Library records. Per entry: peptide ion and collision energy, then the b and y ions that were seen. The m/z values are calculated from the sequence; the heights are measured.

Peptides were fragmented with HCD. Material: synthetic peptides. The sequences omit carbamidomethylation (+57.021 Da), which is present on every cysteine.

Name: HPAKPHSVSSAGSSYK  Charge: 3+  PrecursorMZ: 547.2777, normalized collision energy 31
[
147.113[107] = y_1
235.119[183] = b_2
266.156[35] = b_5++
310.176[52] = y_2
334.685[93] = b_6++
378.201[89] = b_7++
427.735[67] = b_8++
531.304[53] = b_5
555.265[52] = y_11++
603.791[121] = y_12++
667.839[58] = y_13++
699.331[68] = y_7
703.357[107] = y_14++
751.884[999] = y_15++
786.363[262] = y_8
885.431[113] = y_9
972.463[165] = y_10
1206.575[100] = y_12
]

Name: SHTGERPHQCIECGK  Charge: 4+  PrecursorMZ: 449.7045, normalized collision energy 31
[
147.113[158] = y_1
182.586[24] = y_3++
204.134[310] = y_2
225.098[999] = b_2
301.479[68] = b_8+++
303.649[31] = y_5++
326.146[131] = b_3
334.659[31] = b_6++
344.165[190] = b_9+++
364.165[636] = y_3
376.836[34] = y_9+++
383.186[54] = b_7++
383.665[37] = y_6++
397.509[244] = b_10+++
447.694[72] = y_7++
451.715[551] = b_8++
478.218[71] = b_12+++
490.891[81] = y_12+++
493.208[803] = y_4
512.210[28] = b_5
515.744[299] = b_9++
524.573[649] = y_13+++
564.750[42] = y_9++
570.260[117] = y_14+++
595.760[389] = b_10++
606.292[492] = y_5
652.302[65] = b_11++
668.311[47] = b_6
707.322[26] = y_11++
716.823[101] = b_12++
735.832[118] = y_12++
766.322[304] = y_6
786.356[59] = y_13++
894.381[40] = y_7
902.423[46] = b_8
]

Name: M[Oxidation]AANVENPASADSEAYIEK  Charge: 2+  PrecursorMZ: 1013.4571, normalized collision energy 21
[
147.113[60] = y_1
219.080[190] = b_2
276.155[216] = y_2
290.117[147] = b_3
389.239[237] = y_3
404.160[217] = b_4
503.228[593] = b_5
552.303[141] = y_4
623.340[120] = y_5
632.271[347] = b_6
697.825[10] = y_13++
746.314[504] = b_7
752.383[41] = y_6
839.415[126] = y_7
843.367[37] = b_8
868.902[39] = y_16++
904.421[113] = y_17++
914.404[121] = b_9
939.939[18] = y_18++
954.441[203] = y_8
1001.436[79] = b_10
1025.479[199] = y_9
1072.473[53] = b_11
1112.511[231] = y_10
1183.548[64] = y_11
1187.500[55] = b_12
1280.600[999] = y_12
1394.643[419] = y_13
1403.574[32] = b_14
1474.611[52] = b_15
1523.686[430] = y_14
1622.754[105] = y_15
1637.675[44] = b_16
1736.797[119] = y_16
1750.759[50] = b_17
1807.834[25] = y_17
1879.801[27] = b_18
]

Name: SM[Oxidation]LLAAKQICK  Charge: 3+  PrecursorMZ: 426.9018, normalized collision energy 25
[
147.113[139] = y_1
235.075[218] = b_2
274.647[21] = y_4++
307.143[87] = y_2
338.694[44] = y_5++
348.159[83] = b_3
374.213[81] = y_6++
409.731[263] = y_7++
420.228[75] = y_3
461.243[14] = b_4
466.273[404] = y_8++
522.815[999] = y_9++
532.280[27] = b_5
548.286[120] = y_4
596.333[129] = y_10++
603.317[12] = b_6
676.381[53] = y_5
747.418[53] = y_6
818.455[186] = y_7
931.539[31] = y_8
]

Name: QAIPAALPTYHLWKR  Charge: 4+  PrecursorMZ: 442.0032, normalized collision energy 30
[
175.119[150] = y_1
200.103[83] = b_2
301.692[9] = y_4++
303.214[46] = y_2
313.187[260] = b_3
367.538[220] = y_8+++
370.222[151] = y_5++
410.240[29] = b_4
451.753[149] = y_6++
481.277[104] = b_5
484.942[19] = y_12+++
489.293[181] = y_3
502.277[235] = y_7++
550.804[999] = y_8++
552.314[470] = b_6
602.377[224] = y_4
607.346[30] = y_9++
665.398[9] = b_7
678.383[7] = y_11++
739.436[185] = y_5
902.500[133] = y_6
1003.547[93] = y_7
1100.600[12] = y_8
]

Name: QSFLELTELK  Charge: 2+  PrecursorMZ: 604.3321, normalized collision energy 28
[
147.113[201] = y_1
216.098[233] = b_2
260.197[359] = y_2
363.166[134] = b_3
389.239[122] = y_3
423.253[75] = y_7++
476.250[22] = b_4
490.287[427] = y_4
496.787[63] = y_8++
540.303[7] = y_9++
603.371[850] = y_5
605.293[25] = b_5
718.377[12] = b_6
732.414[999] = y_6
819.425[4] = b_7
845.498[463] = y_7
992.566[395] = y_8
1079.598[138] = y_9
]

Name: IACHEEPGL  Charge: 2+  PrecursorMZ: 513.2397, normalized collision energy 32
[
132.102[217] = y_1
185.128[132] = b_2
189.123[76] = y_2
286.176[963] = y_3
345.159[40] = b_3
370.655[56] = b_6++
419.182[79] = b_7++
447.692[57] = b_8++
482.218[104] = b_4
611.261[372] = b_5
681.320[39] = y_6
740.303[999] = b_6
837.356[28] = b_7
841.351[107] = y_7
894.377[470] = b_8
912.388[185] = y_8
]

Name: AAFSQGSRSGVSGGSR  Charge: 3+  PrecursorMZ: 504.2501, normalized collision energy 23
[
143.081[22] = b_2
290.150[16] = b_3
376.194[8] = y_4
377.182[5] = b_4
431.728[5] = y_9++
463.226[27] = y_5
475.228[10] = b_10++
503.755[69] = y_11++
505.241[999] = b_5
524.762[14] = b_11++
562.294[7] = y_6
567.784[37] = y_12++
568.278[28] = b_12++
611.300[111] = y_13++
684.834[109] = y_14++
720.353[9] = y_15++
]

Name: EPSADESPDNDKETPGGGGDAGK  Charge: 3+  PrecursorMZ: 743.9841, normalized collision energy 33
[
147.113[133] = y_1
204.134[145] = y_2
227.103[106] = b_2
275.171[207] = y_3
358.172[283] = y_9++
618.284[127] = y_8
715.337[999] = y_9
757.840[764] = y_16++
801.356[558] = y_17++
816.385[237] = y_10
865.877[185] = y_18++
923.390[218] = y_19++
958.909[289] = y_20++
]

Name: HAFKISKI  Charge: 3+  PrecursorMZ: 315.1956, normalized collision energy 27
[
132.102[165] = y_1
209.103[999] = b_2
230.660[39] = y_4++
242.637[52] = b_4++
260.197[279] = y_2
294.708[29] = y_5++
299.179[87] = b_5++
342.695[30] = b_6++
347.229[626] = y_3
356.172[393] = b_3
406.742[253] = b_7++
460.313[328] = y_4
484.267[123] = b_4
588.408[28] = y_5
597.351[38] = b_5
684.383[34] = b_6
]